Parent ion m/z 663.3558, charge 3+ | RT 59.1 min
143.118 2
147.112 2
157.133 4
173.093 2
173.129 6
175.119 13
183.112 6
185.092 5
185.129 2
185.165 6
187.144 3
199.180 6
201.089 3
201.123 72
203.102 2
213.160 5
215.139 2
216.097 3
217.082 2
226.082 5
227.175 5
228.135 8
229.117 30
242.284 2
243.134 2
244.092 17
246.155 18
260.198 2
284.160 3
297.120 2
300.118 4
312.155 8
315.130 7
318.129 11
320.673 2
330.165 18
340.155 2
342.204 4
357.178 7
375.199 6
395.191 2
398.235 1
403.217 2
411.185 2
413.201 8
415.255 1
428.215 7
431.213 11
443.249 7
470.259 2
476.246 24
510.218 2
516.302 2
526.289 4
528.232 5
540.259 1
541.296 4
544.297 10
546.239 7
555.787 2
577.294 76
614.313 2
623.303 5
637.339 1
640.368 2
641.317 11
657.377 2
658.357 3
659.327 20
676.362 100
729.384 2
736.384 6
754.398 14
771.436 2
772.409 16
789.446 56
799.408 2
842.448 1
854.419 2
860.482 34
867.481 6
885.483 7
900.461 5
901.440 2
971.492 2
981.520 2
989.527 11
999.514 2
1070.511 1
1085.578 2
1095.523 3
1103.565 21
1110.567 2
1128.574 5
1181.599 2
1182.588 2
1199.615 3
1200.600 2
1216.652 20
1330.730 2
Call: DLTTDLIINEAIVTTEAR
Certainty: firm
Modifications: none; Chemical formula: C85H146N22O32; Stretches of unproven order: D1-L2
Marked peaks: 175.12 y1, 246.16 y2, 375.20 y3, 476.25 y4, 577.29 y5, 676.36 y6, 789.45 y7, 860.48 y8, 989.53 y9, 1103.57 y10, 1216.65 y11, 229.12 b2, 330.17 b3, 431.21 b4, 546.24 b5, 659.33 b6, 772.41 b7, 885.48 b8, 1128.57 b10, 1199.62 b11, 658.36 y6-H2O, 771.44 y7-H2O, 312.16 b3-H2O, 413.20 b4-H2O, 528.23 b5-H2O, 641.32 b6-H2O, 754.40 b7-H2O, 867.48 b8-H2O, 981.52 b9-H2O, 1110.57 b10-H2O, 1181.60 b11-H2O, 1182.59 b11-NH3, 201.12 a2, 403.22 a4, 157.13 internal AI-CO, 185.09 internal TT-H2O, 185.13 internal AI, 185.17 internal IV-CO, 187.14 internal LT-CO, 199.18 internal LI-CO, 203.10 internal TT, 213.16 internal IV, 215.14 internal LT, 216.10 internal NE-CO, 217.08 internal TD, 226.08 internal NE-H2O, 227.18 internal LI, 228.14 internal IN, 244.09 internal NE, 297.12 internal NEA-H2O, 300.12 internal TTD-H2O, 315.13 internal NEA, 318.13 internal TTD, 342.20 internal DLI, 357.18 internal INE, 415.26 internal IVTT, 428.22 internal INEA, 443.25 internal TDLI, 470.26 internal IINE

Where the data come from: The digest was prepared with trypsin.